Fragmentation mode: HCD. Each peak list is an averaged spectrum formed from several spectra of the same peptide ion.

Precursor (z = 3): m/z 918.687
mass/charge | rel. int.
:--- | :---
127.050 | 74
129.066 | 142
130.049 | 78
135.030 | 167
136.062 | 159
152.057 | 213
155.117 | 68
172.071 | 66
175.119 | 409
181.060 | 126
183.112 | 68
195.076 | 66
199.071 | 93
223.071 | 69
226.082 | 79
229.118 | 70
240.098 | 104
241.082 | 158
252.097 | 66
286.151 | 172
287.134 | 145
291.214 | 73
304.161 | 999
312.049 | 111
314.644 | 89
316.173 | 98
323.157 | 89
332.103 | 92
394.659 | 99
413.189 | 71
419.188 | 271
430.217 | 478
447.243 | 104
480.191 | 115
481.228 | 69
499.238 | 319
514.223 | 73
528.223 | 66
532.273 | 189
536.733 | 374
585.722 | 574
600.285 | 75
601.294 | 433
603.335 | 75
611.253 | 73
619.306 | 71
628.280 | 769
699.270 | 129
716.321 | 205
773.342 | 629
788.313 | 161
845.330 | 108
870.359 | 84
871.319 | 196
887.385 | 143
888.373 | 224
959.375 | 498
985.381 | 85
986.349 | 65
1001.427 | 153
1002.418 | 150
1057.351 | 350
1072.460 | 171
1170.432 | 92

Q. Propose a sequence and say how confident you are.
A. [+144.1021]-GNNS[+79.9663]EC[+57.0215]GNIVEEQNNGDS[+79.9663]LDER
Chance of being right: 0.99

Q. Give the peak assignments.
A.
304.16  y2
628.28  b5-H3PO4
773.34  y7-H3PO4
959.38  b8-H3PO4
430.22  b3
601.29  y5-H3PO4
175.12  y1
1057.35  b8
499.24  b4-H3PO4
419.19  y3
716.32  y6-H3PO4
871.32  y7
532.27  y4
286.15  y2-H2O
1072.46  b9-H3PO4
788.31  b6-H3PO4
1001.43  y9-H3PO4
1002.42  y9-H3PO4 13C
287.13  y2-NH3
887.39  y8-H3PO4
699.27  y5
845.33  b7-H3PO4
316.17  b2
1170.43  b9
332.10  internal-C[+57.0215]GN
413.19  b3-NH3
229.12  internal-VE
172.07  internal-GN

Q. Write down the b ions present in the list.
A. b2, b3, b8 and b9.

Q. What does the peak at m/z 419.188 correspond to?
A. The peak at m/z 419.188 is the ion y3, which here means the last 3 residues (DER), charge 1+.

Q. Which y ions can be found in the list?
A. y1, y2, y3, y4, y5 and y7.